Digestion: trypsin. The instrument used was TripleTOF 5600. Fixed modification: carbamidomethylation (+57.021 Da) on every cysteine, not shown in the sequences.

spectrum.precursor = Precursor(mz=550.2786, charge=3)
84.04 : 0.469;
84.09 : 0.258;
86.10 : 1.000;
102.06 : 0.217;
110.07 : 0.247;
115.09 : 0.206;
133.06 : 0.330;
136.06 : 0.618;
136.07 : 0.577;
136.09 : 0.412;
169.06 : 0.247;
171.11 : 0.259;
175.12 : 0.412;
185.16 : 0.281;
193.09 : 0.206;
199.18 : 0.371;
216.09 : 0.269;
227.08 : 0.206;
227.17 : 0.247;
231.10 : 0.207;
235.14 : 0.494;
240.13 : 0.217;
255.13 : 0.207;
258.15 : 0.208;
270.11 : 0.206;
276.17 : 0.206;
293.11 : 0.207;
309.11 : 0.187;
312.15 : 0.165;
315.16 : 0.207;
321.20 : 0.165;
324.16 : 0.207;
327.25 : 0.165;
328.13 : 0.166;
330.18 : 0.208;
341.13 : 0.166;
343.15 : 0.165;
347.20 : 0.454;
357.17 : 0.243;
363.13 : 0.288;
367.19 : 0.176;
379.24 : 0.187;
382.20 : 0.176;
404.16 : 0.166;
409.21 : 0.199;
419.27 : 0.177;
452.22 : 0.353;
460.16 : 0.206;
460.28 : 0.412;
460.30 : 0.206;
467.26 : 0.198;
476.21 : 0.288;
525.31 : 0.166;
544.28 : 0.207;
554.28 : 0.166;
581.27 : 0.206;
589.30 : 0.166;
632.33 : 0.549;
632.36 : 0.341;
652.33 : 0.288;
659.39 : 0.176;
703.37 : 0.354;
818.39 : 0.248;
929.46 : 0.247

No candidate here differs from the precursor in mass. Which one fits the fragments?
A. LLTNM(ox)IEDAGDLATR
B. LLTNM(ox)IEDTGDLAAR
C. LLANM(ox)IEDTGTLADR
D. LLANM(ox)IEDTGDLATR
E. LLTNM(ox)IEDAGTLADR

A. Matched b and y fragment ions: 8 for A, 4 for B, 3 for C, 6 for D and 5 for E.

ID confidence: 99%
Matched peaks:
  175.12 y1 +R
  276.17 y2 +T
  347.20 y3 +A
  460.28 y4 +L
  632.33 y6 +GD
  703.37 y7 +A
  818.39 y8 +D
  589.30 b5
  330.18 y3-NH3
  199.18 a2
  544.28 prec-H2O(3+)
  357.17 internal AGDL
  363.13 internal TNM(ox)
  476.21 internal LTNM(ox)
  84.04 imm E-H2O
  86.10 imm L/I